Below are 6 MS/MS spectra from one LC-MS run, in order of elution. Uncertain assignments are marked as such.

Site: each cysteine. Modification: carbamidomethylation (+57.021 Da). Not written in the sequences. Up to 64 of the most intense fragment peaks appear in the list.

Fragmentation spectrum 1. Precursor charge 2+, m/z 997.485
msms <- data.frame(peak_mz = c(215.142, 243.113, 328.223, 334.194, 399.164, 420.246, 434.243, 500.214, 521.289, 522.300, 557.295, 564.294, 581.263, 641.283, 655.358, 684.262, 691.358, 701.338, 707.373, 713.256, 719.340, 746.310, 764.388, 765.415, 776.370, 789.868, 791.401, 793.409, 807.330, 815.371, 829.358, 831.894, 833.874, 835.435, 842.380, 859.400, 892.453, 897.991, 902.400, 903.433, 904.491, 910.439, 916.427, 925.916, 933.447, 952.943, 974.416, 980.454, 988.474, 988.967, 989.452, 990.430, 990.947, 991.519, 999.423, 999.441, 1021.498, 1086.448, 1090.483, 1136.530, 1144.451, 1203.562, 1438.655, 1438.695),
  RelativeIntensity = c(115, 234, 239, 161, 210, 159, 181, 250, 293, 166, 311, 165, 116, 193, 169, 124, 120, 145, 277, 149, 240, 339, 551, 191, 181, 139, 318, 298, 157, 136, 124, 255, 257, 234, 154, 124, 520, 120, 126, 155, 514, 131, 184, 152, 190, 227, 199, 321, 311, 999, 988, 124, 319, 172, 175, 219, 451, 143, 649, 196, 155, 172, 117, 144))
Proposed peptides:
* TLIDNPHISTSDHETWK: 99%
Modifications: none
Elemental formula: C87H132N24O30
Calculated mass: 1992.9541 Da
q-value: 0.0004
Marked peaks:
ion	m/z
b2	215.142
b3	328.223
y3	434.243
b5	557.295
y12++	719.340
y13++	776.370
b7	791.401
y6	815.371
y14++	833.874
y7	902.400
b8	904.491
precursor-H2O++	988.474
precursor-NH3++	988.967
b9	991.519
y9	1090.483
y10	1203.562

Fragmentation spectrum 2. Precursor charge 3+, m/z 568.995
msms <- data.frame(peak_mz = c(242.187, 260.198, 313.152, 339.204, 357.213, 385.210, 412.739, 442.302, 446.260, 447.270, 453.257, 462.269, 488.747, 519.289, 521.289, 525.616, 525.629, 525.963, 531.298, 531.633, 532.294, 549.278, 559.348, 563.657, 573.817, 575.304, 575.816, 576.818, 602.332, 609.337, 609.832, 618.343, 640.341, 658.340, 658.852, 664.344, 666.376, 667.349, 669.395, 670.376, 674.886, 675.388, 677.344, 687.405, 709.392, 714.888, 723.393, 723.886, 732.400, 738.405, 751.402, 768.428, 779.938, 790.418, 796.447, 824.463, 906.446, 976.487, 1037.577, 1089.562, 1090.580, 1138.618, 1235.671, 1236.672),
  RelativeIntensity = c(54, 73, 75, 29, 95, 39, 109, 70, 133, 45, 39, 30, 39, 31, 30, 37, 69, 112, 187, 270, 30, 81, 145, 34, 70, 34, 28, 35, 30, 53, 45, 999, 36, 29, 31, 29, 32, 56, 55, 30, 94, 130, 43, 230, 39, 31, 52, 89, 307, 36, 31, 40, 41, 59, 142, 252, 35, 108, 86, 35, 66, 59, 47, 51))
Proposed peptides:
* IKDLPTNVHQLGELK: 99%
Modifications: none
Elemental formula: C76H129N21O23
Calculated mass: 1703.9570 Da
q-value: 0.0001
Marked peaks:
ion	m/z
b2	242.187
y2	260.198
internal-PTN	313.152
b3-H2O	339.204
b3	357.213
y7++	412.739
y4	446.260
y8++	462.269
y9++	519.289
y14+++	531.298
y14+++ isotope	531.633
internal-PTNVH	549.278
y5	559.348
b10++	573.817
y11-H2O++	609.337
y11-NH3++	609.832
y11++	618.343
y12-NH3++	666.376
y6-H2O	669.395
y6-NH3	670.376
y12++	674.886
y12++ isotope	675.388
y6	687.405
b13-NH3++	714.888
b13++	723.393
y13-NH3++	723.886
y13++	732.400
b14++	779.938
y14++	796.447
y7	824.463
y9	1037.577
y10	1138.618
y11	1235.671
y11 isotope	1236.672

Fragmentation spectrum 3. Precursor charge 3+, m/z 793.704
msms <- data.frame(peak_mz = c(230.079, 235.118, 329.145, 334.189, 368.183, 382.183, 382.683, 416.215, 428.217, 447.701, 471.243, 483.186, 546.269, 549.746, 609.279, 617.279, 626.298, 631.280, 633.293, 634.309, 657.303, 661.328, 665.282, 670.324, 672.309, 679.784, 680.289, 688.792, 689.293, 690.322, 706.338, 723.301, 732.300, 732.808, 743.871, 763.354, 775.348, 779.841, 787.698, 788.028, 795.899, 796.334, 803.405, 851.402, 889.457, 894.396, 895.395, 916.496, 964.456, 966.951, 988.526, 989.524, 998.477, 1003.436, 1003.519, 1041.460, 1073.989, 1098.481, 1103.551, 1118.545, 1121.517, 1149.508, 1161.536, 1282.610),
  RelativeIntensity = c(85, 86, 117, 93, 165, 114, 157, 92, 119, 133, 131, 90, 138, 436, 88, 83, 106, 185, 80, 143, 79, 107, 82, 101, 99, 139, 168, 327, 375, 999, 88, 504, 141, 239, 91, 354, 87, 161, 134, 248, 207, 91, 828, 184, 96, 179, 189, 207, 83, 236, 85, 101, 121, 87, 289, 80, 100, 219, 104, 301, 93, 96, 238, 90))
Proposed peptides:
* HPVHYEMFGYDSLIGSHFDK: 99%
Modifications: none
Elemental formula: C110H151N27O31S
Calculated mass: 2378.0790 Da
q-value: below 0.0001
Marked peaks:
ion	m/z
b2	235.118
b3	334.189
b6++	382.183
b7++	447.701
b4	471.243
internal-FGYD	483.186
y4	546.269
b9++	549.746
internal-PVHYE	626.298
b10++	631.280
y5	633.293
b5	634.309
y6-H2O	672.309
b11-H2O++	679.784
b11-H2O++ isotope	680.289
b11++	688.792
b11++ isotope	689.293
y6	690.322
b12-H2O++	723.301
b12++	732.300
b12++ isotope	732.808
b6	763.354
b13-H2O++	779.841
precursor-H2O+++	787.698
precursor-NH3+++	788.028
y7	803.405
b7	894.396
b7 isotope	895.395
y8	916.496
y9	1003.519
b8	1041.460
b9	1098.481
y10	1118.545
y19++	1121.517

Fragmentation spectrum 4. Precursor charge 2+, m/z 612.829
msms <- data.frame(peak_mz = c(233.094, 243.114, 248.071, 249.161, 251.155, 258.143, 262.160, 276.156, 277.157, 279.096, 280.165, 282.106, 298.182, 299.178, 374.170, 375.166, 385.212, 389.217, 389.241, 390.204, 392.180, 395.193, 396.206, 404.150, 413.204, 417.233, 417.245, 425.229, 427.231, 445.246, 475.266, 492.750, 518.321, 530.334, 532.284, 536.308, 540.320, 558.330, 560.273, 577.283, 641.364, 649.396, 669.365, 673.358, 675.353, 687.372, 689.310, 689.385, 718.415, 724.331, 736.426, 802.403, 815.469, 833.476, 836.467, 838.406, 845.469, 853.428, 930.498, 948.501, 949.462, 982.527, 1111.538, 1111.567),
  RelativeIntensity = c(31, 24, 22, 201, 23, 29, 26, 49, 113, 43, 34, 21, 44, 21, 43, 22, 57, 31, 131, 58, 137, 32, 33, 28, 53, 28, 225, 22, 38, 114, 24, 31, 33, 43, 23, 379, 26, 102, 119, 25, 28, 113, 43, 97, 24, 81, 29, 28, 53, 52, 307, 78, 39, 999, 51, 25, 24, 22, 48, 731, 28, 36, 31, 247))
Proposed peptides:
* LYDPSIFLEK: 70%
* LYDPSLFLEK: 30%
Marked peaks for the leading candidate:
ion	m/z
a2	249.161
y2-H2O	258.143
y2	276.156
b2	277.157
internal-YD	279.096
b3-H2O	374.170
y3	389.241
internal-FLE	390.204
b3	392.180
internal-DPSI	413.204
y7++	417.245
internal-PSIF	445.246
y4	536.308
internal-PSIFL	558.330
y5	649.396
internal-PSIFLE	687.372
y6-H2O	718.415
y6	736.426
y7-H2O	815.469
y7	833.476
y8-H2O	930.498
y8	948.501
y9	1111.567

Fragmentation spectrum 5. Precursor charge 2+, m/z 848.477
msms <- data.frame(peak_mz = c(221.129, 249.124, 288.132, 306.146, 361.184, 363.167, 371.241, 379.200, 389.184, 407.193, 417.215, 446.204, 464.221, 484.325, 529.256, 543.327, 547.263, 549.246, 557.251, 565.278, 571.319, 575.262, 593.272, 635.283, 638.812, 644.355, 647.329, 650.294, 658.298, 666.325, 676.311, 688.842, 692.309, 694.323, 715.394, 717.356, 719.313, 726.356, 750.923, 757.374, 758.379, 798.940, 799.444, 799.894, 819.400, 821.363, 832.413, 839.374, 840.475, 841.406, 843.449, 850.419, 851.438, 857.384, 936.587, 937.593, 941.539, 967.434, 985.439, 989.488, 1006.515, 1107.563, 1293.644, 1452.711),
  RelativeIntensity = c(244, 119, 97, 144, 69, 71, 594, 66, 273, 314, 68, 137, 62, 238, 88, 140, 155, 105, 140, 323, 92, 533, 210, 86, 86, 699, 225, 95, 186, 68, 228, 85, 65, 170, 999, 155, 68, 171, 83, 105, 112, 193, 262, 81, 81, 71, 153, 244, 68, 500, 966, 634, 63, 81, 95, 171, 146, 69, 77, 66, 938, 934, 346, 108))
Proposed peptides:
* VPYGPLQGEVLPSIAR: 90%
Modifications: none
Elemental formula: C78H126N20O22
Calculated mass: 1694.9356 Da
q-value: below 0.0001
Marked peaks:
ion	m/z
b4	417.215
y5	543.327
y15++	798.940
y15++ isotope	799.444
y9	941.539

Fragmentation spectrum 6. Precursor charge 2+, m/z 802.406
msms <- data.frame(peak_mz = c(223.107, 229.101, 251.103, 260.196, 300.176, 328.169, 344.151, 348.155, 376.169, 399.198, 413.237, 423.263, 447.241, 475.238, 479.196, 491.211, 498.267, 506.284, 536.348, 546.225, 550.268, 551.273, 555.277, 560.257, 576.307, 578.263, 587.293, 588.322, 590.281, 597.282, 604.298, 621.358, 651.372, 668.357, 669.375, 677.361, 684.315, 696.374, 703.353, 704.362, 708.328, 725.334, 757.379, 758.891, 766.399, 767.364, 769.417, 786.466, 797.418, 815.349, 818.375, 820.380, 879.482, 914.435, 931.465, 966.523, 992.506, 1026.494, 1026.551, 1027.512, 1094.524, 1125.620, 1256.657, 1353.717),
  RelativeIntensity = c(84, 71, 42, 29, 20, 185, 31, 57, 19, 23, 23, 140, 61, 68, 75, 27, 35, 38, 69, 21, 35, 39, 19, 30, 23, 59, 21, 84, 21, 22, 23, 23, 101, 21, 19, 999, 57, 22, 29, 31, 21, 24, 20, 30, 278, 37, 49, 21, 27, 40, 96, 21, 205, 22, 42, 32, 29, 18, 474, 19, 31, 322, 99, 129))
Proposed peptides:
* SYPMVFLDDIYLK: 99%
Modifications: none
Elemental formula: C77H114N14O21S
Calculated mass: 1602.8004 Da
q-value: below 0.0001
Marked peaks:
ion	m/z
a2	223.107
internal-PM	229.101
b2	251.103
y2	260.196
internal-PMV	328.169
b3	348.155
y3	423.263
internal-PMVF	475.238
b4	479.196
internal-FLDD	491.211
y4	536.348
a5	550.268
b5-H2O	560.257
b5	578.263
internal-PMVFL	588.322
y5	651.372
y11-H2O++	668.357
y11++	677.361
internal-PMVFLD	703.353
b6	725.334
y12++	758.891
y6	766.399
y7	879.482
y8	1026.551
y9	1125.620
y10	1256.657
y11	1353.717

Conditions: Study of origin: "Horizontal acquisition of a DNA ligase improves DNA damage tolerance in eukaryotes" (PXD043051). This one is from Adineta vaga. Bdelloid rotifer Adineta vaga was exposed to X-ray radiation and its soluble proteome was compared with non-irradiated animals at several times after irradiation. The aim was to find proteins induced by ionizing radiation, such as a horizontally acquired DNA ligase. The sample: material: whole animal soluble protein extract. Enzymatic digestion was performed using trypsin. Data acquired on timsTOF Pro.